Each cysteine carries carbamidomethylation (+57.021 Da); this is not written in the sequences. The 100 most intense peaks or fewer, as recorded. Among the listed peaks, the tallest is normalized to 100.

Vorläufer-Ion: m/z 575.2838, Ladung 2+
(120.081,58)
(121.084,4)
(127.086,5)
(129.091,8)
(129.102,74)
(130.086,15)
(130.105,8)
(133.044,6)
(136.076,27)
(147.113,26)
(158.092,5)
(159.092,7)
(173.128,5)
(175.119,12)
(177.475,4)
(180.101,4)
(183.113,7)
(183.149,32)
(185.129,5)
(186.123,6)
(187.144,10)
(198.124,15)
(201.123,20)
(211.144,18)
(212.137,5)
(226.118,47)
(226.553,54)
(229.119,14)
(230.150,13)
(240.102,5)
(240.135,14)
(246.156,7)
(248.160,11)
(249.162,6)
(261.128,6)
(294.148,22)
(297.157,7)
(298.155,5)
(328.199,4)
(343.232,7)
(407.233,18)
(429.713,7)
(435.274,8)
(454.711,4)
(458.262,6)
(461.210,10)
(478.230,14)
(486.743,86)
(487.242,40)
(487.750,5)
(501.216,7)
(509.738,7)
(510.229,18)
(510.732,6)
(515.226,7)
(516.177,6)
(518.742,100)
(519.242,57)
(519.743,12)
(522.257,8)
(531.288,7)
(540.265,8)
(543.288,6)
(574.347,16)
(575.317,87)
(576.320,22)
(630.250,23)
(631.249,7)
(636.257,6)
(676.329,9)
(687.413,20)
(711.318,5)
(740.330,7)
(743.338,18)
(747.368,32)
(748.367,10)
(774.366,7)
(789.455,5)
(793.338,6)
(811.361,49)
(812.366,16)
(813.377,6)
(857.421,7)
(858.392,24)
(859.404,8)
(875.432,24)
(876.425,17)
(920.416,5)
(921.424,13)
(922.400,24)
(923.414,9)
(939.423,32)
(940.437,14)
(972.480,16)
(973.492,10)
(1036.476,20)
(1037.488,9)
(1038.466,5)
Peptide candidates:
  LPQAW(diox)DIM(ox)K - 90%
Chemical formula: C51H80N12O16S
Calculated mass: 1148.5536 Da
Error: -0.5 ppm
Bonds covered: 8 of 8
Neutral mass: 1148.553 Da
Residues whose order the peaks leave open: none
Annotation: 129.10 = y1-H2O | 130.09 = y1-NH3 | 130.11 = y1-H2O+i | 147.11 = y1 | 159.09 = immonium W | 183.15 = a2 | 211.14 = b2 | 230.15 = y2-CH4SO | 294.15 = y2 | 297.16 = int. PQA | 343.23 = y3-CH4SO | 407.23 = y3 | 458.26 = y4-CH4SO | 461.21 = y7-H2O²⁺ | 486.74 = y8-CH4SO²⁺ | 487.24 = y8-CH4SO²⁺+i | 509.74 = y8-H2O²⁺ | 510.23 = y8-NH3²⁺ | 510.73 = y8-NH3²⁺+i | 515.23 = int. PQAW(diox) | 518.74 = y8²⁺ | 519.24 = y8²⁺+i | 519.74 = y8²⁺+2i | 522.26 = y4 | 543.29 = precursor-CH4SO²⁺ | 630.25 = int. PQAW(diox)D | 631.25 = int. PQAW(diox)D+i | 676.33 = y5-CH4SO | 740.33 = y5 | 743.34 = b6 | 747.37 = y6-CH4SO | 748.37 = y6-CH4SO+i | 811.36 = y6 | 812.37 = y6+i | 813.38 = y6+2i | 921.42 = y7-H2O | 922.40 = y7-NH3 | 939.42 = y7 | 972.48 = y8-CH4SO | 973.49 = y8-CH4SO+i | 1036.48 = y8 | 1037.49 = y8+i

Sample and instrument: Organism: Fervidobacterium pennivorans DSM 9078. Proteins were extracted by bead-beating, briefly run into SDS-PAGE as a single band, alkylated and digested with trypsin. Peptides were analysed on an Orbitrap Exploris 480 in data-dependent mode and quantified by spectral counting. Proteolysis was carried out with trypsin. The mass spectrometer was Orbitrap Exploris 480.